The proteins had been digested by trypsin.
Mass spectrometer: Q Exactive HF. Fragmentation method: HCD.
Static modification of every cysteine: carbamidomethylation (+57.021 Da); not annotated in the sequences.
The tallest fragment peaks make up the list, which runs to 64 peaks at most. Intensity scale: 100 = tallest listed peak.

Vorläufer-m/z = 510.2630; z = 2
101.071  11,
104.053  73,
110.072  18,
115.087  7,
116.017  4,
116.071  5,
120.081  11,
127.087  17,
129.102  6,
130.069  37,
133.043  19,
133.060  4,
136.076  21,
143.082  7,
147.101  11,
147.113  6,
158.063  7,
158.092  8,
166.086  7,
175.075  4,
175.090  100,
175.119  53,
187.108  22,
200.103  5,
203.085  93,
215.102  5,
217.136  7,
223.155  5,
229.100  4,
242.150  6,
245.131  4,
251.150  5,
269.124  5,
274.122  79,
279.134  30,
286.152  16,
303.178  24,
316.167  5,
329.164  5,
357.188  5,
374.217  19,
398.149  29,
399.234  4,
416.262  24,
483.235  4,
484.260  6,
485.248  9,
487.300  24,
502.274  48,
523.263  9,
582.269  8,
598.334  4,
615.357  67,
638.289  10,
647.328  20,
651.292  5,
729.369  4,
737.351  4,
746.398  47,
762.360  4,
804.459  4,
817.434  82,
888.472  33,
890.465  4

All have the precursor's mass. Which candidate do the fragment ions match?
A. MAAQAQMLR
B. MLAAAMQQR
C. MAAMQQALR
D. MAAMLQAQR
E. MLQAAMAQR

Choice D, MAAMLQAQR. b and y ions matched: 6 for A, 5 for B, 8 for C, 10 for D and 6 for E.

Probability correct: 0.99
Peak labels:
mz,ion
101.07,Imm-Q
104.05,Imm-M
115.09,internal-AA-28
143.08,internal-AA
158.09,y1-17
175.09,a2
175.12,y1
200.10,internal-QA
203.09,b2
217.14,internal-ML-28
242.15,internal-LQ
245.13,internal-ML
274.12,b3
286.15,y2-17
303.18,y2
316.17,internal-AML
357.19,y3-17
374.22,y3
484.26,y4-18
485.25,y4-17
502.27,y4
598.33,y5-17
615.36,y5
729.37,y6-17
746.40,y6
817.43,y7
888.47,y8
Probable second peptide in the scan: MEHIASTDCALQR/3 at m/z 511.24, with b3 398.15, y3 416.26, y4 487.30, b5 582.27, y5 647.33, y6 762.36